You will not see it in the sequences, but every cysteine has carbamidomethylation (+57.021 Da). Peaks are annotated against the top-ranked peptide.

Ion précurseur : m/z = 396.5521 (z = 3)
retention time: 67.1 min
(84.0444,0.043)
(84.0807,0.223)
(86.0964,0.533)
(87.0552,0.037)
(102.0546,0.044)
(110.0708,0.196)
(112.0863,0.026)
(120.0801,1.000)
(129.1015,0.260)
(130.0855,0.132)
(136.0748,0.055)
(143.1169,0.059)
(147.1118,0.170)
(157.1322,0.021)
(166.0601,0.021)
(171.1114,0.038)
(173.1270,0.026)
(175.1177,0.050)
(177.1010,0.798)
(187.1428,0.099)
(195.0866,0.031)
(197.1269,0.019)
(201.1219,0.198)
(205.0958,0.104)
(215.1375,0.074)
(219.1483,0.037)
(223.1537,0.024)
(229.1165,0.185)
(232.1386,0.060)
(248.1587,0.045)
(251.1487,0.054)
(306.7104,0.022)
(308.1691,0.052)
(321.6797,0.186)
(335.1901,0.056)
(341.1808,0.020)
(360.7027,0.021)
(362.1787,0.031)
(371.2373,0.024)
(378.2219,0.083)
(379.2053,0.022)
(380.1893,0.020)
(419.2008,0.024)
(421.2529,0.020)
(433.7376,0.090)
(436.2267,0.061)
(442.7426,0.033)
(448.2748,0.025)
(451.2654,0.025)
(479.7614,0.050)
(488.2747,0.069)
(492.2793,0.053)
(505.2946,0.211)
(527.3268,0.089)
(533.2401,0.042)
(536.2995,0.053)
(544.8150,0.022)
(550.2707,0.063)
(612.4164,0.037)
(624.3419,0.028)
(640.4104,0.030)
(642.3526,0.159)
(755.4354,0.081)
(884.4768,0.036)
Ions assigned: 147.1118 is y1+ +K, 248.1587 is y2+ +T, 335.1901 is y3+ +S, 448.2748 is y4+ +L, 505.2946 is y5+ +G, 642.3526 is y6+ +H, 321.6797 is y6++, 755.4354 is y7+ +L, 378.2219 is y7++, 884.4768 is y8+ +E, 442.7426 is y8++, 492.2793 is y9++ +V, 205.0958 is b2+ +GF, 129.1015 is y1-H2O+, 130.0855 is y1-NH3+, 624.3419 is y6-H2O+, 433.7376 is y8-H2O++, 177.1010 is a2+, 143.1169 is internal-GL-CO, 171.1114 is internal-GL, 173.1270 is internal-LS-CO, 195.0866 is internal-HG, 201.1219 is internal-LS, 223.1537 is internal-LH-CO, 229.1165 is internal-VE, 251.1487 is internal-LH, 308.1691 is internal-LHG, 362.1787 is internal-ELH-H2O, 380.1893 is internal-ELH, 421.2529 is internal-LHGL, 84.0444 is imm E-H2O, 84.0807 is imm K-NH3, 86.0964 is imm L/I, 102.0546 is imm E, 110.0708 is imm H, 120.0801 is imm F
Leading candidate: GFVELHGLSTK (confidence 99%)
Elemental formula: C54H86N14O16; Calculated mass: 1186.6346 Da; Error: -0.1 ppm; Order taken from the database: G1-F2
Looks chimeric with: TIRVGINGFGR/3 at m/z 397.23, with 175.1177 is y1+, 215.1375 is b2+, 232.1386 is y2+, 371.2373 is b3+, 379.2053 is y3+, 436.2267 is y4+, 527.3268 is b5+, 550.2707 is y5+, 640.4104 is b6+

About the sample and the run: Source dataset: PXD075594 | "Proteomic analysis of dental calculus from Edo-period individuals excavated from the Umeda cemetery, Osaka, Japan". Conditions of this sample: organism: Homo sapiens; material: dental calculus (archaeological). Proteins were proteolysed with trypsin. Peptides were fragmented with HCD and the spectra were recorded on Q Exactive Plus.